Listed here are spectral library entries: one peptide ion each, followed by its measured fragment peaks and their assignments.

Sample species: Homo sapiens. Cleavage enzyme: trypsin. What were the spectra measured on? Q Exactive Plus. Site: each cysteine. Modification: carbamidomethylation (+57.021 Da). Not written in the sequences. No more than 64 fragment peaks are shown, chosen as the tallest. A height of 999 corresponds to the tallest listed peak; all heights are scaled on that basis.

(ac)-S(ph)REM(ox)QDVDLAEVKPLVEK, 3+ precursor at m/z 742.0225
#1 (120.0805 121)
#2 (129.1018 401) <y1-H2O>
#3 (130.0845 130) <y1-NH3>
#4 (136.0644 150)
#5 (145.2393 20)
#6 (147.1125 195) <y1>
#7 (152.0564 324)
#8 (165.1011 28)
#9 (167.0553 49)
#10 (183.1487 44) <internal-PL-CO>
#11 (192.2370 18)
#12 (196.6759 22)
#13 (201.0882 105) <internal-AE>
#14 (211.1438 116) <internal-PL>
#15 (215.1020 40) <internal-DV>
#16 (227.1016 29)
#17 (228.1697 33) <internal-VK>
#18 (229.1182 36) <internal-DL>
#19 (240.1324 35)
#20 (244.1658 36)
#21 (258.1440 120) <y2-H2O>
#22 (262.1543 19)
#23 (276.1545 44) <y2>
#24 (284.1396 27)
#25 (293.1573 32)
#26 (299.0610 204)
#27 (310.2120 93) <internal-PLV>
#28 (336.6415 24) <b5-H3PO4²⁺>
#29 (359.0269 52)
#30 (375.2228 36) <y3>
#31 (385.6424 88)
#32 (394.1547 293) <b6-H3PO4²⁺>
#33 (416.0332 24)
#34 (429.6914 76)
#35 (439.2534 98) <internal-PLVE>
#36 (455.0968 99)
#37 (462.2827 56) <y8-H2O²⁺>
#38 (469.2024 35)
#39 (501.1994 250) <b8-H3PO4²⁺>
#40 (506.8049 110) <y9²⁺>
#41 (544.2155 38) <b4-H3PO4>
#42 (557.7405 48) <b9-H3PO4²⁺>
#43 (563.3494 122) <y10²⁺>
#44 (567.3515 111) <y5-H2O>
#45 (582.3178 51)
#46 (585.3592 672) <y5>
#47 (688.0258 166)
#48 (709.3675 282) <p-H3PO4³⁺>
#49 (713.4570 209) <y6>
#50 (723.3049 108)
#51 (787.3030 308) <b6-H3PO4>
#52 (812.5222 189) <y7>
#53 (937.3956 324)
#54 (941.5636 251) <y8>
#55 (1001.3957 999) <b8-H3PO4>
#56 (1012.5940 254) <y9>
#57 (1114.4797 188) <b9-H3PO4>
#58 (1185.5309 131)
#59 (1314.5540 222) <b11-H3PO4>
#60 (1413.6332 130) <b12-H3PO4>
Estimated probability: 0.99

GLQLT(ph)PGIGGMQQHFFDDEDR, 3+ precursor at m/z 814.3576
#1 (136.0619 67)
#2 (143.1177 273) <a2>
#3 (152.0564 165)
#4 (155.0814 82) <internal-PG>
#5 (171.1125 204) <b2>
#6 (175.1188 216) <y1>
#7 (181.0970 60)
#8 (188.1393 18)
#9 (197.1280 47)
#10 (209.0913 17)
#11 (214.1544 40) <internal-LQ-CO>
#12 (225.1227 54)
#13 (238.1179 60)
#14 (242.1493 87) <internal-LQ>
#15 (254.1486 59)
#16 (268.1642 18) <internal-PGI>
#17 (271.1766 35) <a3>
#18 (290.1456 148) <y2>
#19 (299.1708 259) <b3>
#20 (308.1599 58)
#21 (325.1862 95) <internal-PGIG>
#22 (351.2022 43)
#23 (355.0699 17)
#24 (365.1806 64)
#25 (382.2066 99) <internal-PGIGG>
#26 (412.2550 21) <b4>
#27 (419.1875 173) <y3>
#28 (423.1629 35) <internal-QLT(ph)>
#29 (450.2694 36)
#30 (462.2343 41)
#31 (495.2955 96) <b5-H3PO4>
#32 (534.2140 244) <y4>
#33 (540.7222 48) <y8²⁺>
#34 (617.2714 52)
#35 (639.2683 52)
#36 (644.6135 49)
#37 (649.2426 95) <y5>
#38 (682.3131 51)
#39 (718.9966 51)
#40 (719.3218 88)
#41 (762.8097 108) <y12²⁺>
#42 (769.3647 58)
#43 (791.3191 487) <y13²⁺>
#44 (796.3074 290) <y6>
#45 (847.8625 201) <y14²⁺>
#46 (876.3730 269) <y15²⁺>
#47 (915.8915 158) <y16-H2O²⁺>
#48 (924.8992 999) <y16²⁺>
#49 (943.3747 389) <y7>
#50 (957.4090 137)
#51 (966.4161 327) <y17-H3PO4²⁺>
#52 (980.4161 193)
#53 (1022.9623 101) <y18-H3PO4²⁺>
#54 (1080.4362 340) <y8>
#55 (1208.4958 106) <y9>
#56 (1581.6481 120) <y13>
Estimated probability: 0.99

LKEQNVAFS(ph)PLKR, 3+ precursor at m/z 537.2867
#1 (120.0805 287) <imm(F)>
#2 (127.0865 30)
#3 (129.1018 999)
#4 (134.5421 28)
#5 (136.0732 740)
#6 (147.1123 43)
#7 (152.0560 611)
#8 (157.1326 117)
#9 (159.0749 28)
#10 (167.0805 29)
#11 (175.1182 287) <y1>
#12 (180.0875 39)
#13 (186.1226 96)
#14 (197.1639 30)
#15 (207.1119 871)
#16 (235.1061 465)
#17 (240.0988 134)
#18 (242.1848 70) <b2>
#19 (257.1776 113) <y4²⁺>
#20 (264.0972 52)
#21 (282.1087 28)
#22 (286.1371 36)
#23 (291.6889 138) <y5-H3PO4²⁺>
#24 (298.6578 55) <b5-NH3²⁺>
#25 (299.0604 192)
#26 (303.2124 104) <y2>
#27 (306.1424 280)
#28 (325.6748 35)
#29 (334.1901 50)
#30 (337.1128 35)
#31 (342.7043 177)
#32 (354.1387 239) <internal-EQN-H2O>
#33 (359.0244 34)
#34 (365.2211 238) <y6-H3PO4²⁺>
#35 (372.1487 53) <internal-EQN>
#36 (383.1704 55)
#37 (388.7008 49)
#38 (400.7408 65) <y7-H3PO4²⁺>
#39 (416.2999 50) <y3>
#40 (425.2119 59)
#41 (443.2606 64)
#42 (466.9290 272)
#43 (479.2214 58)
#44 (487.7358 302)
#45 (504.6243 53) <p-H3PO4³⁺>
#46 (513.3492 381) <y4>
#47 (546.2883 155)
#48 (557.2997 402)
#49 (562.8133 169)
#50 (582.3670 228) <y5-H3PO4>
#51 (596.3107 121)
#52 (613.3255 162) <b5>
#53 (626.8398 150)
#54 (635.8488 205) <y11-H3PO4²⁺>
#55 (670.3837 290)
#56 (693.3657 162)
#57 (712.4022 120) <b6>
#58 (729.4390 767) <y6-H3PO4>
#59 (741.4225 822)
#60 (800.4747 923) <y7-H3PO4>
Estimated probability: 0.99

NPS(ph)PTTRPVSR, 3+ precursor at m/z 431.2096
#1 (129.1021 72)
#2 (136.0608 31)
#3 (147.1126 29)
#4 (167.0805 57)
#5 (175.1185 85) <y1>
#6 (195.0759 60) <b2-NH3>
#7 (208.9530 44)
#8 (210.9475 19)
#9 (226.1547 13)
#10 (244.1650 56)
#11 (247.0707 220)
#12 (254.1602 32)
#13 (262.1508 14) <y2>
#14 (265.0577 24)
#15 (307.6900 31) <y5²⁺>
#16 (328.1851 36)
#17 (331.5130 236)
#18 (340.8453 84)
#19 (344.9752 43)
#20 (345.0461 26)
#21 (358.2132 59) <y6²⁺>
#22 (361.0261 91)
#23 (363.8631 111)
#24 (373.1963 166)
#25 (378.8708 43)
#26 (382.7296 442)
#27 (387.1985 143)
#28 (391.7323 28)
#29 (393.1975 112) <y10³⁺>
#30 (396.5225 42)
#31 (398.7549 157)
#32 (404.1995 32)
#33 (408.7361 107) <y7²⁺>
#34 (413.7275 43)
#35 (419.8580 46)
#36 (435.2496 22)
#37 (448.2555 162) <y8-H2O²⁺>
#38 (457.2633 999) <y8²⁺>
#39 (470.3074 39)
#40 (483.2617 37)
#41 (491.7738 282) <y9-H3PO4²⁺>
#42 (505.7716 473)
#43 (511.2960 46)
#44 (540.3001 92) <y10-H3PO4²⁺>
#45 (553.3450 62)
Estimated probability: 0.99

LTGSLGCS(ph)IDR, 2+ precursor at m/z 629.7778
#1 (125.1071 94)
#2 (129.1021 25)
#3 (136.0614 31)
#4 (142.1225 254)
#5 (145.0605 21) <internal-GS>
#6 (147.1129 17)
#7 (155.1182 17)
#8 (159.0760 34) <internal-TG>
#9 (167.0814 21)
#10 (169.1331 80)
#11 (173.1286 34) <internal-SL-CO>
#12 (175.1188 277) <y1>
#13 (187.1439 507) <a2>
#14 (194.1035 19)
#15 (197.1281 118) <b2-H2O>
#16 (201.1235 38) <internal-SL>
#17 (215.1386 300) <b2>
#18 (223.3738 16)
#19 (228.0983 112) <internal-TGS-H2O>
#20 (240.1334 63)
#21 (246.1084 114) <internal-TGS>
#22 (254.1487 127) <b3-H2O>
#23 (290.1449 111) <y2>
#24 (313.1860 71)
#25 (323.1720 32)
#26 (331.1969 66) <a4>
#27 (341.1818 159) <b4-H2O>
#28 (356.1921 36)
#29 (359.1911 69) <b4>
#30 (382.2363 27)
#31 (401.6979 32) <y7-H3PO4²⁺>
#32 (403.2291 117) <y3>
#33 (426.2697 30)
#34 (450.6842 42) <y7²⁺>
#35 (472.2500 97) <y4-H3PO4>
#36 (541.2704 128)
#37 (598.2932 336)
#38 (632.2830 167) <y5-H3PO4>
#39 (689.3032 999) <y6-H3PO4>
#40 (787.2794 573) <y6>
#41 (802.3871 289) <y7-H3PO4>
#42 (855.4312 269)
#43 (889.4219 146) <y8-H3PO4>
#44 (900.3646 124) <y7>
#45 (946.4385 974) <y9-H3PO4>
#46 (956.4821 48)
#47 (1044.4204 184) <y9>
#48 (1047.4875 277) <y10-H3PO4>
Estimated probability: 0.99

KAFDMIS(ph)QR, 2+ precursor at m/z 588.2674
#1 (120.0807 97) <imm(F)>
#2 (129.1021 665)
#3 (136.0628 315)
#4 (152.0564 327)
#5 (155.1175 90)
#6 (158.0923 21) <y1-NH3>
#7 (171.9465 20)
#8 (173.0555 23)
#9 (175.1184 184) <y1>
#10 (183.1120 103) <b2-NH3>
#11 (188.0678 23)
#12 (191.1166 28)
#13 (200.1389 122) <b2>
#14 (201.1201 36)
#15 (227.1037 24)
#16 (232.1404 55)
#17 (244.1650 36)
#18 (303.1768 111) <y2>
#19 (312.0487 53)
#20 (329.1958 44) <b3-H2O>
#21 (334.1403 27) <internal-AFD>
#22 (347.2045 28) <b3>
#23 (372.1975 42) <y3-H3PO4>
#24 (414.9494 25)
#25 (462.2344 94) <b4>
#26 (485.2838 162) <y4-H3PO4>
#27 (530.7657 226)
#28 (539.2785 999) <p-H3PO4²⁺>
#29 (616.3226 698) <y5-H3PO4>
#30 (731.3500 386) <y6-H3PO4>
#31 (878.4166 854) <y7-H3PO4>
#32 (949.4557 788) <y8-H3PO4>
Estimated probability: 0.99